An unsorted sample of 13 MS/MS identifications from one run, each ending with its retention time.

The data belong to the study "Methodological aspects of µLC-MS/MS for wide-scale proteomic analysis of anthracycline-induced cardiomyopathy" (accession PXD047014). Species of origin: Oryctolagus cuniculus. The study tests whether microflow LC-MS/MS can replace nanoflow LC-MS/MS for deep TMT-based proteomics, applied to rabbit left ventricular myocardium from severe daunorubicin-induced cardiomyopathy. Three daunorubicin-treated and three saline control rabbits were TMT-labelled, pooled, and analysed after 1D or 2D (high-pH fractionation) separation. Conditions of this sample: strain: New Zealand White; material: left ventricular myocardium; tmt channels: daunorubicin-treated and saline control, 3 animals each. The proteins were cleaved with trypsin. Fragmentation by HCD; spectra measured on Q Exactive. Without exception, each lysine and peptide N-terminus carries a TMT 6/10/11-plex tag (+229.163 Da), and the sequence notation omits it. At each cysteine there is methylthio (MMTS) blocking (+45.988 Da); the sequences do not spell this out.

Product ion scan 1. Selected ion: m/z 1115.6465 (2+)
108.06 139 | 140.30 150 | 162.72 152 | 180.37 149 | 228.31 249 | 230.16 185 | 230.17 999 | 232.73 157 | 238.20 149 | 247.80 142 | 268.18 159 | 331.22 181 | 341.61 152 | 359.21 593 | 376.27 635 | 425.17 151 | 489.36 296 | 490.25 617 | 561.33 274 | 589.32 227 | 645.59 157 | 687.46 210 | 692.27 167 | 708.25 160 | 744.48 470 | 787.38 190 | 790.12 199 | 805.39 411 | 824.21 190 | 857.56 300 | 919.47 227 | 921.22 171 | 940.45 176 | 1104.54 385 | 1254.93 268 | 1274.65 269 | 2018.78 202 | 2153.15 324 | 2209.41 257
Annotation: 376.27 = y_1, 489.36 = y_2, 687.46 = y_4, 744.48 = y_5, 857.56 = y_6, 359.21 = b_1, 490.25 = b_2, 589.32 = b_3, 805.39 = b_5, 1104.54 = b_8, 1274.65 = b_10, 787.38 = b_5-H2O, 331.22 = a_1, 561.33 = a_3, 230.17 = cleaved tag
Peptide call: EMVSELGELGVLGPTIK, near certain
RT (min): 240.9

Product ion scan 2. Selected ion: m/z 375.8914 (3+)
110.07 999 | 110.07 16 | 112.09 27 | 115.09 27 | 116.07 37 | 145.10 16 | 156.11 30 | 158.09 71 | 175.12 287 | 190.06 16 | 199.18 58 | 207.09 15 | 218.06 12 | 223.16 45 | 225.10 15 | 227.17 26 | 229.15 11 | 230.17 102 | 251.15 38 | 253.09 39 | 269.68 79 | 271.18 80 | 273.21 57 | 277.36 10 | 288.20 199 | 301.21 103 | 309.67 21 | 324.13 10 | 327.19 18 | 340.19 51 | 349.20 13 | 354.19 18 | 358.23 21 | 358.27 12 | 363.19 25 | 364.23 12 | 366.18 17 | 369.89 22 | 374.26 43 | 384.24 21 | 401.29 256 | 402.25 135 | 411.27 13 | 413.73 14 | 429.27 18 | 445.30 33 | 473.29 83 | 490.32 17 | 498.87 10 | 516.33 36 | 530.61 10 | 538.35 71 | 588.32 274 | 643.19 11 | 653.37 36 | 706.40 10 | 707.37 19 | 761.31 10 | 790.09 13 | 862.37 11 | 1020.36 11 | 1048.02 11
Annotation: 175.12 = y_1, 288.20 = y_2, 401.29 = y_3, 538.35 = y_4, 269.68 = y_4++, 653.37 = y_5, 327.19 = y_5++, 301.21 = b_1, 402.25 = b_2, 473.29 = b_3, 588.32 = b_4, 363.19 = b_5++, 158.09 = y_1-NH3, 271.18 = y_2-NH3, 706.40 = y_6-H2O, 384.24 = b_2-H2O, 707.37 = b_5-H2O, 354.19 = b_5-H2O++, 273.21 = a_1, 374.26 = a_2, 445.30 = a_3, 369.89 = p-H2O+++, 199.18 = internal LL-CO, 223.16 = internal HL-CO, 225.10 = internal DH-CO, 227.17 = internal LL, 251.15 = internal HL, 253.09 = internal DH, 324.13 = internal ADH, 366.18 = internal DHL, 110.07 = H immonium, 112.09 = R-NH3 immonium, 230.17 = cleaved tag
Peptide call: ATADHLLR, near certain
RT (min): 90.5

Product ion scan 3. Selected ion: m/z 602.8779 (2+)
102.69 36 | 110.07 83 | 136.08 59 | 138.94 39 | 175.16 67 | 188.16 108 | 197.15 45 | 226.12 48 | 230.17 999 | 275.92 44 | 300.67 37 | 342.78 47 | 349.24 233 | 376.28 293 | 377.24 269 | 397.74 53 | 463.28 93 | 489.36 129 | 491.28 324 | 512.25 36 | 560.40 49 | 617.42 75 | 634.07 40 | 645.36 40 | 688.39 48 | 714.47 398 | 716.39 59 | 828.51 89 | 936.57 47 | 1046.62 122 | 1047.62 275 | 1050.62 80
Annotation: 376.28 = y_1, 489.36 = y_2, 560.40 = y_3, 617.42 = y_4, 714.47 = y_5, 828.51 = y_6, 377.24 = b_1, 491.28 = b_2, 645.36 = b_4, 716.39 = b_5, 349.24 = a_1, 463.28 = a_2, 688.39 = a_5, 226.12 = internal PGA, 230.17 = cleaved tag
Peptide call: FNPGALK, near certain
RT (min): 155.6

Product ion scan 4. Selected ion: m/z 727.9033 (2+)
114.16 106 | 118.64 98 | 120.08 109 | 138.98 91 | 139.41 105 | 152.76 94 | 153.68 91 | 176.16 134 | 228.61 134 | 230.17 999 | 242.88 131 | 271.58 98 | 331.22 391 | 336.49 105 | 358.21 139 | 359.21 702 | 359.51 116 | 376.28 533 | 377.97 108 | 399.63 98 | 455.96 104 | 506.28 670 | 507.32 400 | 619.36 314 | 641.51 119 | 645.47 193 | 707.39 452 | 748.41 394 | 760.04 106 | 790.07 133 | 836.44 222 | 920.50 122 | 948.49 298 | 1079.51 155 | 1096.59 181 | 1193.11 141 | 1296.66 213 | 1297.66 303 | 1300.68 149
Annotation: 376.28 = y_1, 507.32 = y_2, 707.39 = y_4, 836.44 = y_5, 1096.59 = y_7, 359.21 = b_1, 506.28 = b_2, 619.36 = b_3, 748.41 = b_4, 948.49 = b_6, 331.22 = a_1, 120.08 = F immonium, 230.17 = cleaved tag
Peptide call: EFIEAEMK, near certain
RT (min): 162.9

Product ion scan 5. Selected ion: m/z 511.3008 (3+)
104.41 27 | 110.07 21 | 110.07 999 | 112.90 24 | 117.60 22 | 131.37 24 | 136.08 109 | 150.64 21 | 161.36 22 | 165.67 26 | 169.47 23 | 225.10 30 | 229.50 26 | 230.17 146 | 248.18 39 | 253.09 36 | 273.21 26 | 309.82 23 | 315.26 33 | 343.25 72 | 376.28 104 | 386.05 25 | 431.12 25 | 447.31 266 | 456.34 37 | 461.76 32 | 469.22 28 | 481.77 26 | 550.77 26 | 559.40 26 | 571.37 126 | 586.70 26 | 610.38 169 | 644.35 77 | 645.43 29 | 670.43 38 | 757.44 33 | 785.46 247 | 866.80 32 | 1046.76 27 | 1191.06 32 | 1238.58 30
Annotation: 376.28 = y_1, 447.31 = y_2, 610.38 = y_3, 343.25 = b_1, 456.34 = b_2, 571.37 = b_3, 670.43 = b_4, 785.46 = b_5, 461.76 = b_6++, 315.26 = a_1, 225.10 = internal DH-CO, 253.09 = internal DH, 110.07 = H immonium, 136.08 = Y immonium, 230.17 = cleaved tag
Peptide call: LIDVDHYAK, near certain
RT (min): 155.4

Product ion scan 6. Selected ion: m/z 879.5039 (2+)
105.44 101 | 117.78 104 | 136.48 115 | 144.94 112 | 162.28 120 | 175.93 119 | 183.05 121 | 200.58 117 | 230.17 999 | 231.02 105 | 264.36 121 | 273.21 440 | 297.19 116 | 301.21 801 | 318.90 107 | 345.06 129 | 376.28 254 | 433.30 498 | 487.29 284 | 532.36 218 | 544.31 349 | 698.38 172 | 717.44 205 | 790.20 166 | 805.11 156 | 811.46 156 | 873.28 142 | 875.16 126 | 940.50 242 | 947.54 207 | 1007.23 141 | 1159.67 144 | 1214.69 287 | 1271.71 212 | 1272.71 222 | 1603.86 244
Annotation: 376.28 = y_1, 433.30 = y_2, 532.36 = y_3, 717.44 = y_5, 947.54 = y_7, 1214.69 = y_10, 1271.71 = y_11, 301.21 = b_1, 487.29 = b_2, 544.31 = b_3, 698.38 = b_5, 811.46 = b_6, 940.50 = b_7, 273.21 = a_1, 230.17 = cleaved tag, 1272.71 = y_11 M+1
Peptide call: AWGPGLETGQVGK, near certain
RT (min): 162.8

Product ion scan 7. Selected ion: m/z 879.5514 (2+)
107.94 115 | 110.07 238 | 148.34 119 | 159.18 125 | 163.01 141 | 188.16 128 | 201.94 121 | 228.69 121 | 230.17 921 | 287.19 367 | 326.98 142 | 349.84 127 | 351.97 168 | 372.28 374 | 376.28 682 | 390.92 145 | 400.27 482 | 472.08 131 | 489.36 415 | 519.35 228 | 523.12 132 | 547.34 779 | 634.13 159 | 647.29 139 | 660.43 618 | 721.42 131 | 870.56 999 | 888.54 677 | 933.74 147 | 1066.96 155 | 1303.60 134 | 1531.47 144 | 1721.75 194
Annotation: 376.28 = y_1, 489.36 = y_2, 870.56 = y_6, 287.19 = b_1, 400.27 = b_2, 547.34 = b_3, 660.43 = b_4, 888.54 = b_6, 372.28 = a_2, 519.35 = a_3, 230.17 = cleaved tag
Peptide call: GLFIIDPNGIIK, near certain
RT (min): 241.7

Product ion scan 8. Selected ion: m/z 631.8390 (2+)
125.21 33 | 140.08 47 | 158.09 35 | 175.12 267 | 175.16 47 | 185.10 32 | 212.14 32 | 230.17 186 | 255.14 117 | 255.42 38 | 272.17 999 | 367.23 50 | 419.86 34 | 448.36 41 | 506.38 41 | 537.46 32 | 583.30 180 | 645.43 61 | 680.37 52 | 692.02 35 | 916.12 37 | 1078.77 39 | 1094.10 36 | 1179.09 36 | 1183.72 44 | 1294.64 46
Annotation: 175.12 = y_1, 272.17 = y_2, 367.23 = b_1, 583.30 = b_3, 158.09 = y_1-NH3, 255.14 = y_2-NH3, 230.17 = cleaved tag
Peptide call: HTDPVPDPR, near certain
RT (min): 72.9

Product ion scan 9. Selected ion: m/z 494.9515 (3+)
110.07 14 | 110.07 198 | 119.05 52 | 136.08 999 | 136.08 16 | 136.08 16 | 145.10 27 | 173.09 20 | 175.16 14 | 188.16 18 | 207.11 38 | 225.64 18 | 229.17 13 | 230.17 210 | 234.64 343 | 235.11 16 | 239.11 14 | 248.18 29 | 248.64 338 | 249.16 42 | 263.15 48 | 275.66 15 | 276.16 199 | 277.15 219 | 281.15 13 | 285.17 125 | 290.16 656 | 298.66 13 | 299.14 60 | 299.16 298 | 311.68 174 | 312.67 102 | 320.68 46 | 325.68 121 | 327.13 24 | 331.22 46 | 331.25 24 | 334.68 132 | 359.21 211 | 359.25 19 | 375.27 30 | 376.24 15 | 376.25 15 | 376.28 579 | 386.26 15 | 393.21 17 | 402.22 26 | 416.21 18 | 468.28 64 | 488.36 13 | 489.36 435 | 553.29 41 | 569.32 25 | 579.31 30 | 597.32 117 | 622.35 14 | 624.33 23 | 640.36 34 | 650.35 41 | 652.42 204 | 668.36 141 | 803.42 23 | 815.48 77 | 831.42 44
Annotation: 376.28 = y_1, 489.36 = y_2, 652.42 = y_3, 815.48 = y_4, 359.21 = b_1, 248.64 = b_2++, 597.32 = b_3, 299.16 = b_3++, 668.36 = b_4, 334.68 = b_4++, 831.42 = b_5, 416.21 = b_5++, 359.25 = y_1-NH3, 579.31 = b_3-H2O, 290.16 = b_3-H2O++, 650.35 = b_4-H2O, 325.68 = b_4-H2O++, 331.22 = a_1, 468.28 = a_2, 569.32 = a_3, 640.36 = a_4, 803.42 = a_5, 145.10 = internal TA-CO, 173.09 = internal TA, 207.11 = internal AY-CO, 235.11 = internal AY, 239.11 = internal HT, 299.14 = internal YY-CO, 327.13 = internal YY, 110.07 = H immonium, 136.08 = Y immonium, 230.17 = cleaved tag
Peptide call: EHTAYYIK, near certain
RT (min): 112.1

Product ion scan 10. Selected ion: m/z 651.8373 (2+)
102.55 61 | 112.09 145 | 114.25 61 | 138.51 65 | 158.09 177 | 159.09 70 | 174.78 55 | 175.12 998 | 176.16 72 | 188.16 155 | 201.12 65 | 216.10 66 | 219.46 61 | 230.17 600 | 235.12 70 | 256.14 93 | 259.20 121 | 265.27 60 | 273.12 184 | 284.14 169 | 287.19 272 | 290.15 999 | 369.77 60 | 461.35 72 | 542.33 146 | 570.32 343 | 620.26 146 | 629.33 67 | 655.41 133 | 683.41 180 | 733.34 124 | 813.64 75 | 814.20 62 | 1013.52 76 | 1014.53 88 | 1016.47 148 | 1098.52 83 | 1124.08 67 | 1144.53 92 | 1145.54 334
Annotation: 175.12 = y_1, 290.15 = y_2, 620.26 = y_5, 733.34 = y_6, 1016.47 = y_8, 287.19 = b_1, 570.32 = b_3, 683.41 = b_4, 1013.52 = b_7, 158.09 = y_1-NH3, 273.12 = y_2-NH3, 259.20 = a_1, 542.33 = a_3, 655.41 = a_4, 201.12 = internal LS, 216.10 = internal SQ, 256.14 = internal PW-CO, 284.14 = internal PW, 112.09 = R-NH3 immonium, 159.09 = W immonium, 230.17 = cleaved tag, 1014.53 = b_7 M+1
Peptide call: GPWLSQDDR, near certain
RT (min): 116.2

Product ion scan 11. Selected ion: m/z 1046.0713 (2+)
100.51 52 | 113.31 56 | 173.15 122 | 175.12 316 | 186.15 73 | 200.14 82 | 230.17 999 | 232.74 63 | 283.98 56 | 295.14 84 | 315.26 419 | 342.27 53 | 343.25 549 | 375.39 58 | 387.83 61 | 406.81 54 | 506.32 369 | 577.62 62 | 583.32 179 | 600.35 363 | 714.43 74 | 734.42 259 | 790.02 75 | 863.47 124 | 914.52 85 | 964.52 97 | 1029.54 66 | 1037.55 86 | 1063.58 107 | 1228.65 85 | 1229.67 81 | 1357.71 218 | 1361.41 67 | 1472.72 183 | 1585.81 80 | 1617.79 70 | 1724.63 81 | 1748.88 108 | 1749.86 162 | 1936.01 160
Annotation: 175.12 = y_1, 600.35 = y_5, 914.52 = y_8, 1228.65 = y_11, 1357.71 = y_12, 1472.72 = y_13, 1585.81 = y_14, 1748.88 = y_15, 343.25 = b_1, 506.32 = b_2, 734.42 = b_4, 863.47 = b_5, 964.52 = b_6, 1063.58 = b_7, 583.32 = y_5-NH3, 315.26 = a_1, 1037.55 = p-NH3++, 230.17 = cleaved tag
Peptide call: IYIDETVNSNIPTNLR, near certain
RT (min): 192.9

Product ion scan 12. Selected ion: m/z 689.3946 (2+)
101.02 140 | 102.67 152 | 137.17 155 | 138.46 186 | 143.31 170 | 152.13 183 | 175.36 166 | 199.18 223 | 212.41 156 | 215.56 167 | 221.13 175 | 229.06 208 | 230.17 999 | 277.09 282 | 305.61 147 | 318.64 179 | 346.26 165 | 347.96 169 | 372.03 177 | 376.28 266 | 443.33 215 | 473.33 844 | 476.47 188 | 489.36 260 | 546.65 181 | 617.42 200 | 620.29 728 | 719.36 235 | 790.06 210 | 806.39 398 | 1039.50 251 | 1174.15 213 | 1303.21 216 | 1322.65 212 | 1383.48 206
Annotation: 376.28 = y_1, 473.33 = y_2, 620.29 = b_4, 719.36 = b_5, 806.39 = b_6, 230.17 = cleaved tag
Peptide call: GSMDVSVPK, near certain
RT (min): 137.7

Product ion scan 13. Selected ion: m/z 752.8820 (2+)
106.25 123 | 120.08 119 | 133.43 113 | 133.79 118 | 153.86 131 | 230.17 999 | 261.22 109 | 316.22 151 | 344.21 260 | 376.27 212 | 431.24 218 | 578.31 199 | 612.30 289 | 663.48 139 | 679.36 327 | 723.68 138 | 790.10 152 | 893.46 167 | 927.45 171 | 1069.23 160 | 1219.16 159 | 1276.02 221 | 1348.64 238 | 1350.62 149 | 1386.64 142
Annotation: 376.27 = y_1, 612.30 = y_3, 927.45 = y_6, 344.21 = b_1, 431.24 = b_2, 578.31 = b_3, 679.36 = b_4, 893.46 = b_6, 316.22 = a_1, 120.08 = F immonium, 230.17 = cleaved tag
Peptide call: NSFTVDCSK, near certain
RT (min): 157.1